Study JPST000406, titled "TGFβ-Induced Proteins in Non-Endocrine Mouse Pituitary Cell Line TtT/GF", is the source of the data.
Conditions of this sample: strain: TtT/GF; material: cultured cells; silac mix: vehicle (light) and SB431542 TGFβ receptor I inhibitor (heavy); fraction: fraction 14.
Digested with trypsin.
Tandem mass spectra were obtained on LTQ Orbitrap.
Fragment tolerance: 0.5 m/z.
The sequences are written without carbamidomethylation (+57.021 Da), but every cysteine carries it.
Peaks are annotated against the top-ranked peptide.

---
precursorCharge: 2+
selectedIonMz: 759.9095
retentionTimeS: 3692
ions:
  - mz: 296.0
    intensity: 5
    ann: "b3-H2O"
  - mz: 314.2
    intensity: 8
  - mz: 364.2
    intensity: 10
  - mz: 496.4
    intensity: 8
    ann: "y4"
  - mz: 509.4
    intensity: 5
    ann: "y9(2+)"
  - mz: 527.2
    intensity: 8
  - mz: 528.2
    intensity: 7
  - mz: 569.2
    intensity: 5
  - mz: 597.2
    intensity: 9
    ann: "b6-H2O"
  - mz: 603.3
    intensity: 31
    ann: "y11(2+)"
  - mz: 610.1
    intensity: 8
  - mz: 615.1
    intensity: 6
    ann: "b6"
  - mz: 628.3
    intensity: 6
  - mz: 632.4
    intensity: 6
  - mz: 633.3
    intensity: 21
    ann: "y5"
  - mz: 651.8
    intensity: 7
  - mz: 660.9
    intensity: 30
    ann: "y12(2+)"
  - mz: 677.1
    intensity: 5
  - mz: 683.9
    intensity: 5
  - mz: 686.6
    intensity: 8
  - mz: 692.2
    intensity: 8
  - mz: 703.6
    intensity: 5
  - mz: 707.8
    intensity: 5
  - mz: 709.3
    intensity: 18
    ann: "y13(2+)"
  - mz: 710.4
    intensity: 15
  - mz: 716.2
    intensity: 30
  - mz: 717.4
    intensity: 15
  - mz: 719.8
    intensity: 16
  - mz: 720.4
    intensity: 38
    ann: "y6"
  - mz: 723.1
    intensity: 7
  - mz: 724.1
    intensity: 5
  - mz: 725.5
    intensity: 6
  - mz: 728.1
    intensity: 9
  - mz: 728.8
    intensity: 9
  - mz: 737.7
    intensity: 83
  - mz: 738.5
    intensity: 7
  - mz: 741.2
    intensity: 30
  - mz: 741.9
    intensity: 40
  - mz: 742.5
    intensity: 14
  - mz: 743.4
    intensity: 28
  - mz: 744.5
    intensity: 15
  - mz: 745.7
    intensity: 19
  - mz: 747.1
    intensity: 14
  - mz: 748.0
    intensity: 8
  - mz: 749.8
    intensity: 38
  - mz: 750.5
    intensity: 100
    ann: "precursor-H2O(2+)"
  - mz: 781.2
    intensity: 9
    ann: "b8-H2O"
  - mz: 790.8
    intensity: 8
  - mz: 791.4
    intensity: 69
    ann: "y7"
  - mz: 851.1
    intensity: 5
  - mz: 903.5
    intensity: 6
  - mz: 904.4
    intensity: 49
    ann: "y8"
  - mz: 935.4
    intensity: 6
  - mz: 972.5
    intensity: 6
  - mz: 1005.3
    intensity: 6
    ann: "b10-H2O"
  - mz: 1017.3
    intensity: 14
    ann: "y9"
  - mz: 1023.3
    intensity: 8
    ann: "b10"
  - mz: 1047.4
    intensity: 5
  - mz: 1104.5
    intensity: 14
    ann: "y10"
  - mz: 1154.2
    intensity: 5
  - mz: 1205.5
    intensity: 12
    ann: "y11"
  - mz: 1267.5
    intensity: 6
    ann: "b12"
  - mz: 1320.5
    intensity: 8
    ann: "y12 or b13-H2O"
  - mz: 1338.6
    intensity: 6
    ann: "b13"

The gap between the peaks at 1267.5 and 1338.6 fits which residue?
The spacing of 71.1 matches alanine (A), whose residue mass is 71.0.

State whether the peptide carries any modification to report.
Yes. Modification(s): a heavy SILAC label on R14.

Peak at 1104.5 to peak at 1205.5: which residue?
Gap 101.0: threonine (T), residue mass 101.0.

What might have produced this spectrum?
TPDTSLLASHMLAR[+6.0201]
Confidence: very high, 99%

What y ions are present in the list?
y4, y5, y6, y7, y8, y9, y10, y11, y12 and y13.